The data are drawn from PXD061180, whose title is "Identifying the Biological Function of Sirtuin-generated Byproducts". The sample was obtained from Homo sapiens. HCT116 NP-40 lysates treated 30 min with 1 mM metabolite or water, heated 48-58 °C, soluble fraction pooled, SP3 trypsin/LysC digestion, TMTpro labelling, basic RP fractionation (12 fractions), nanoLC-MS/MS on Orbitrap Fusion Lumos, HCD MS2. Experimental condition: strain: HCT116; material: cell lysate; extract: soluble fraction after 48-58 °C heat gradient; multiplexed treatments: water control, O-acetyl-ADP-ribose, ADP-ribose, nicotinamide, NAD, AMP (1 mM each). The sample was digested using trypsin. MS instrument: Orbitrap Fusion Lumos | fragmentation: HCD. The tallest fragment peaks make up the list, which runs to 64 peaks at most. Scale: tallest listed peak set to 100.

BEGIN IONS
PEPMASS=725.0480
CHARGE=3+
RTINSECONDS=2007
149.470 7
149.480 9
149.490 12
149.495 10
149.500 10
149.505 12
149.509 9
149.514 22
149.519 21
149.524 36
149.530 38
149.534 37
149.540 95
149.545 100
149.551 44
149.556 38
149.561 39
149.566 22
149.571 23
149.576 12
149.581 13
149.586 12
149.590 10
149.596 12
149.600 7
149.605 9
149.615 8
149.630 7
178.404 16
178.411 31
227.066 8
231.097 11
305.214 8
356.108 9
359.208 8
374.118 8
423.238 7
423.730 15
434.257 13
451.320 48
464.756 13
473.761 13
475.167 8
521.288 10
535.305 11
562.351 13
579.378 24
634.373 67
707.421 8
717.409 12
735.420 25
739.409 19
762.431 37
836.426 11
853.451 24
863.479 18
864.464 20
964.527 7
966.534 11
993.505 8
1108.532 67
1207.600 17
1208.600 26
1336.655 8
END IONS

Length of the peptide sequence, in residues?
13 residues.

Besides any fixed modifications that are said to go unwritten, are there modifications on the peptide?
Yes, the following: a TMTpro tag on the N-terminus, carbamidomethylation on C11 and a TMTpro tag on K13.

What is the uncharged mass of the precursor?
Mass (neutral) 2172.122 Da, computed as (m/z − 1.00728) × 3.

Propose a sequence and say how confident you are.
{"(+304.21)-ESLTEEDVLNC(+57.02)QK(+304.21)": 0.99}

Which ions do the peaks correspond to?
- 451.320: y(1) +K(+304.21)
- 579.378: y(2) +Q
- 739.409: y(3) +C(+57.02)
- 853.451: y(4) +N
- 966.534: y(5) +L
- 434.257: b(1) +(+304.21)-E
- 521.288: b(2) +S
- 634.373: b(3) +L
- 735.420: b(4) +T
- 864.464: b(5) +E
- 993.505: b(6) +E
- 1108.532: b(7) +D
- 1207.600: b(8) +V
- 562.351: y(2)-NH3
- 836.426: y(4)-NH3
- 717.409: b(4)-H2O
- 707.421: a(4)
- 356.108: internal-EED-H2O
- 374.118: internal-EED
- 475.167: internal-TEED
- 305.214: intact tag

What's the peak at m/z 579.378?
The signal at m/z 579.378 is annotated y(2): the last 2 residues (QK), charge 1+.

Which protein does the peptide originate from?
Integrator complex subunit 13 (INTS13, Q9NVM9), residues 484 to 496.

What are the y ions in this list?
y1, y2, y3, y4 and y5.